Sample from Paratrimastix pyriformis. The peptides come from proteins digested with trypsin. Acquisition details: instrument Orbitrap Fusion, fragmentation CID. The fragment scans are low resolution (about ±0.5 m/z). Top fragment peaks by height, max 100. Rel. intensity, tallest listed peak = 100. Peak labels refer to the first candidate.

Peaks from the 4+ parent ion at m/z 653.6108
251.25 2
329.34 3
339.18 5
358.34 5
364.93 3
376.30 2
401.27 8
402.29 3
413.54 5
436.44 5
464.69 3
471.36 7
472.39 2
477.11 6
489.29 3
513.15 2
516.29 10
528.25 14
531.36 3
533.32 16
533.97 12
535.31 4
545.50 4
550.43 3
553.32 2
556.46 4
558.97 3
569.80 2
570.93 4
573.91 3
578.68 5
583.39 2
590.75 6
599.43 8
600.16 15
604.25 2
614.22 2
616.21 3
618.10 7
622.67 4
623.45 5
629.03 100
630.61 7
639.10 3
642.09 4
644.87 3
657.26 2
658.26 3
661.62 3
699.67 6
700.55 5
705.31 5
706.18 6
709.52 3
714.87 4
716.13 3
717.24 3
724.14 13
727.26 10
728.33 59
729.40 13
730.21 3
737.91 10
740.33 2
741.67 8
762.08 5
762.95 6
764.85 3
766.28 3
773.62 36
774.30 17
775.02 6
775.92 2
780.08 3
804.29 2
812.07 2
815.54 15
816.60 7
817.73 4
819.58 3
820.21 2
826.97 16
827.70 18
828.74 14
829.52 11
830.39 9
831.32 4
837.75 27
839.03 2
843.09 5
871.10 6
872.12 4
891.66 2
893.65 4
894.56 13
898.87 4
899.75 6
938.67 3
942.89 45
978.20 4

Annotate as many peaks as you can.
401.27 → y3
402.29 → y3 13C
471.36 → b3
472.39 → b3 13C
516.29 → y4
528.25 → b4
533.32 → y8(2+)
629.03 → y15(3+)
657.26 → b5
724.14 → y11(2+)
728.33 → b6
729.40 → b6 13C
737.91 → b18(3+)
773.62 → y12(2+)
774.30 → b13(2+)
815.54 → y6
816.60 → y6 13C
837.75 → y13(2+)
942.89 → y15(2+)

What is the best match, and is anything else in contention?
[TMT6plex]-GALGEAPIQVEHDLHWLDLLR
Match probability: 99%
Not ruled out: none

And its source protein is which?
Fungal-type protein kinase domain-containing protein (PAPYR_11700, A0ABQ8U371), residues 703 to 723.